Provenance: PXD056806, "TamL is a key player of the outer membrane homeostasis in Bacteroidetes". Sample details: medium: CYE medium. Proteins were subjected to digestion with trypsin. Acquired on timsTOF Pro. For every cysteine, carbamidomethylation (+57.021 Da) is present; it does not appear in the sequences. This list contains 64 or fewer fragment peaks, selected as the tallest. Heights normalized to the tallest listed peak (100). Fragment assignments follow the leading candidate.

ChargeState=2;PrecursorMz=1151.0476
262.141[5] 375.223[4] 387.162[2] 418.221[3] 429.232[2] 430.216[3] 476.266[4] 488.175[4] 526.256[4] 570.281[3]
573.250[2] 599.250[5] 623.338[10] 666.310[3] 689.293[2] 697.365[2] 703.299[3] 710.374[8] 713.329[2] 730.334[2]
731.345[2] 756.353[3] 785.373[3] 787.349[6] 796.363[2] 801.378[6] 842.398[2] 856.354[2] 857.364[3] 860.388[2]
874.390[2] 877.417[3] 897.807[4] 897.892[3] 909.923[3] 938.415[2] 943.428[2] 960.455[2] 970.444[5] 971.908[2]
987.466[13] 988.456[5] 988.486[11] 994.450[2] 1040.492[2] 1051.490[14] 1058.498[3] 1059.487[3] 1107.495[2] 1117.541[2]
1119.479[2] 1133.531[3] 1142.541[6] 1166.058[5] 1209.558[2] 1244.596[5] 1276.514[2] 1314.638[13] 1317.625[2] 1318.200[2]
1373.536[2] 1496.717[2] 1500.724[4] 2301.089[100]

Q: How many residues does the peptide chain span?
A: 19 residues.

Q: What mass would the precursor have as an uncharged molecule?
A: The neutral mass is 2300.081 Da, from (m/z − 1.00728) × 2.

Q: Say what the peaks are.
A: 262.141 [y2], 375.223 [y3], 476.266 [y4], 623.338 [y5], 710.374 [y6], 1314.638 [y11], 1500.724 [y12], 994.450 [y16++], 429.232 [b4], 730.334 [b6], 801.378 [b7], 987.466 [b8], 1058.498 [b9], 970.444 [y8-NH3], 526.256 [b5-H2O], 1040.492 [b9-H2O], 1142.541 [precursor-NH3++], 2301.089 [precursor], 488.175 [int DDWA]

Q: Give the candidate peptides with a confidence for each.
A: {"TVLDDWAWAQQNYSFTIDK": 0.99}

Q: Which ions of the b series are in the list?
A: b4, b6, b7, b8 and b9.

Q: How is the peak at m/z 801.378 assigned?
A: It is b7 at m/z 801.378: the first 7 residues (TVLDDWA), charge 1+.

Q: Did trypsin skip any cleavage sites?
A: No, none.

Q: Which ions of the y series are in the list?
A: y2, y3, y4, y5, y6, y11, y12 and y16.